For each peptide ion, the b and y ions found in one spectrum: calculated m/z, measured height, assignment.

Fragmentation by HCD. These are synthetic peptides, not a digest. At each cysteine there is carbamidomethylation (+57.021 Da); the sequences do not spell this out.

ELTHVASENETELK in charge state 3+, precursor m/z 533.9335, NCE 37
(147.113 71) (y1)
(243.134 8) (b2)
(260.197 100) (y2)
(344.182 6) (b3)
(389.239 25) (y3)
(481.241 23) (b4)
(490.287 85) (y4)
(580.309 19) (b5)
(619.330 38) (y5)
(628.810 4) (y11 2+)
(651.346 15) (b6)
(733.373 56) (y6)
(738.378 8) (b7)
(862.415 8) (y7)
(867.421 4) (b8)
(949.447 15) (y8)
(981.464 4) (b9)
(1020.484 12) (y9)
(1119.553 8) (y10)

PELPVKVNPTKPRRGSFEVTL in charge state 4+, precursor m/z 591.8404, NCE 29
(132.102 67) (y1)
(227.103 83) (b2)
(233.150 21) (y2)
(340.187 33) (b3)
(382.239 4) (b7 2+)
(437.239 4) (b4)
(439.261 4) (b8 2+)
(536.308 12) (b5)
(567.653 8) (y15 3+)
(610.351 21) (y16 3+)
(643.374 8) (y17 3+)
(675.725 100) (y18 3+)
(678.381 8) (b18 3+)
(711.404 17) (b19 3+)
(713.420 79) (y19 3+)
(744.420 46) (y13 2+)
(745.087 21) (b20 3+)
(752.383 12) (y7)
(756.434 29) (y20 3+)
(801.442 46) (y14 2+)
(850.976 33) (y15 2+)
(915.023 25) (y16 2+)
(964.557 12) (y17 2+)
(1013.084 17) (y18 2+)

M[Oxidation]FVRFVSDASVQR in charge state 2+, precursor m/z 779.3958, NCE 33
(175.119 37) (y1)
(560.315 100) (y5)
(705.878 11) (y12 2+)
(762.374 21) (y7)
(861.442 11) (y8)
(998.476 26) (b8)
(1008.511 26) (y9)
(1255.614 5) (b11)

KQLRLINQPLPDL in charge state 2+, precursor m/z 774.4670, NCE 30
(247.129 5) (y2)
(344.182 100) (y3)
(433.782 1) (b7 2+)
(457.266 2) (y4)
(497.811 25) (b8 2+)
(526.346 2) (b4)
(546.338 28) (b9 2+)
(554.318 9) (y5)
(602.880 34) (b10 2+)
(651.406 2) (b11 2+)
(682.377 1) (y6)
(708.920 8) (b12 2+)
(752.514 6) (b6)
(866.557 8) (b7)
(994.616 26) (b8)
(1091.668 1) (b9)
(1204.752 54) (b10)
(1291.773 1) (y11)
(1419.832 1) (y12)

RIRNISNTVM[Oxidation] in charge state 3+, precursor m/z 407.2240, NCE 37
(166.053 100) (y1)
(213.650 5) (b3 2+)
(270.672 16) (b4 2+)
(327.214 9) (b5 2+)
(370.730 23) (b6 2+)
(427.751 86) (b7 2+)
(478.275 33) (b8 2+)
(854.495 5) (b7)

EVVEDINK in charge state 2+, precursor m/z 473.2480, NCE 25
(147.113 6) (y1)
(229.118 38) (b2)
(261.156 17) (y2)
(328.187 2) (b3)
(359.193 73) (y6 2+)
(374.240 11) (y3)
(408.727 2) (y7 2+)
(457.229 2) (b4)
(489.267 51) (y4)
(572.256 2) (b5)
(618.309 100) (y5)
(717.378 82) (y6)
(816.446 2) (y7)

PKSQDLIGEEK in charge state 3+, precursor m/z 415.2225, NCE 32
(147.113 17) (y1)
(226.155 13) (b2)
(276.155 36) (y2)
(278.640 11) (b5 2+)
(288.155 3) (y5 2+)
(335.182 5) (b6 2+)
(405.198 5) (y3)
(441.246 6) (b4)
(462.219 100) (y4)
(556.273 23) (b5)
(573.804 1) (y10 2+)
(575.304 50) (y5)
(669.357 25) (b6)
(688.388 5) (y6)

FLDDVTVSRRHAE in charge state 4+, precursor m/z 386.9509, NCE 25
(261.160 9) (b2)
(319.174 4) (y8 3+)
(356.156 1) (y3)
(376.187 5) (b3)
(378.199 10) (y6 2+)
(427.733 45) (y7 2+)
(478.257 100) (y8 2+)
(491.214 18) (b4)
(527.791 11) (y9 2+)
(585.305 9) (y10 2+)
(590.282 2) (b5)
(642.818 11) (y11 2+)

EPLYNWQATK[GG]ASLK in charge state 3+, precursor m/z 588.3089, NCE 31
(147.113 18) (y1)
(227.103 4) (b2)
(260.197 8) (y2)
(330.706 3) (y5 2+)
(340.187 2) (b3)
(347.229 20) (y3)
(381.229 17) (y6 2+)
(416.748 15) (y7 2+)
(418.266 29) (y4)
(480.777 5) (y8 2+)
(503.250 2) (b4)
(573.817 29) (y9 2+)
(617.293 7) (b5)
(630.838 24) (y10 2+)
(660.404 26) (y5)
(708.849 2) (b11 2+)
(712.370 24) (y11 2+)
(761.452 51) (y6)
(768.912 10) (y12 2+)
(803.372 6) (b6)
(817.438 3) (y13 2+)
(832.489 100) (y7)
(931.431 2) (b7)
(960.547 44) (y8)
(1002.468 2) (b8)
(1146.627 12) (y9)
(1260.670 5) (y10)

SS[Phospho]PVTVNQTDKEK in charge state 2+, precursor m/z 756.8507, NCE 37
(147.113 9) (y1)
(255.038 6) (b2)
(276.155 14) (y2)
(404.250 30) (y3)
(431.717 2) (y7 2+)
(451.159 2) (b4)
(481.251 2) (y8 2+)
(519.277 15) (y4)
(531.775 9) (y9 2+)
(581.309 2) (y10 2+)
(620.325 21) (y5)
(629.836 14) (y11 2+)
(748.384 14) (y6)
(862.427 67) (y7)
(961.495 41) (y8)
(1062.543 100) (y9)
(1161.611 26) (y10)
(1258.664 3) (y11)

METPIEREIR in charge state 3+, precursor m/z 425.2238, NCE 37
(175.119 77) (y1)
(261.090 23) (b2)
(287.177 23) (y4 2+)
(288.203 100) (y2)
(351.698 6) (y5 2+)
(362.138 4) (b3)
(408.240 16) (y6 2+)
(417.246 12) (y3)
(456.767 85) (y7 2+)
(507.291 55) (y8 2+)
(571.812 42) (y9 2+)
(573.347 5) (y4)
(702.389 3) (y5)
(912.526 5) (y7)